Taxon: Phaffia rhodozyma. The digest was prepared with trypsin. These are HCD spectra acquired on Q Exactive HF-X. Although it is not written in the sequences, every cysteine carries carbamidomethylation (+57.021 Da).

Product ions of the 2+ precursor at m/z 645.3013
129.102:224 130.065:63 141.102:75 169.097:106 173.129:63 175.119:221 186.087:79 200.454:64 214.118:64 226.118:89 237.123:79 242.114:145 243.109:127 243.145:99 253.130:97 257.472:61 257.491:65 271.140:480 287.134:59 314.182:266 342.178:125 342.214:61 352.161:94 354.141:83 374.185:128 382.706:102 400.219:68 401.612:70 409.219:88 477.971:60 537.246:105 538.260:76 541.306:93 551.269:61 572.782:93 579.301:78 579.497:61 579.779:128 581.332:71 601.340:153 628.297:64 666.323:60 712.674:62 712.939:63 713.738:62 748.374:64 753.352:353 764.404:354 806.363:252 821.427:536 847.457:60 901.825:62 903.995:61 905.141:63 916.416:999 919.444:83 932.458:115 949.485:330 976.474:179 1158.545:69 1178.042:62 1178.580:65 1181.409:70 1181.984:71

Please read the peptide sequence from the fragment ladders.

A precursor at m/z 645.3013 with charge 2+ means a neutral mass of 1288.588 Da.

y ions read from the C-terminal end; the starting point is water plus a proton (19.018):
y1 175.119: +156.101 = R
y3 409.219: +234.100 = possibly A + Y, or F + S, or H + P (order not shown)
y4 538.260: +129.041 = E
y5 666.323: +128.063 = Q
y6 753.352: +87.029 = S
y7 916.416: +163.064 = Y
y? 1158.545: +242.129 = possibly E + L/I, or K + N (order not shown)
Whole peptide (MH+) minus the last y ion: 131.05 = M

b series, N-terminal residue first, counted from a proton (1.007):
b? 374.185: +373.178 = unidentified residues
b? 537.246: +163.061 = Y

So far the sequence reads M(242.129 Da)YSQE(234.100 Da)R, with masses in place of the unread parts.

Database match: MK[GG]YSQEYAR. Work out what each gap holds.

K[GG] weighs 242.138, for the gap of 242.129.
YA weighs 234.100, for the gap of 234.100.
Calculated mass 1288.587 Da; observed 1288.588 Da.

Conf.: 99%
Interpreted peaks: y1 (175.119); b2 (374.185); y3 (409.219); b3 (537.246); y4 (538.260); y8²⁺ (579.779); y5 (666.323); y6 (753.352); y7 (916.416); y8 (1158.545)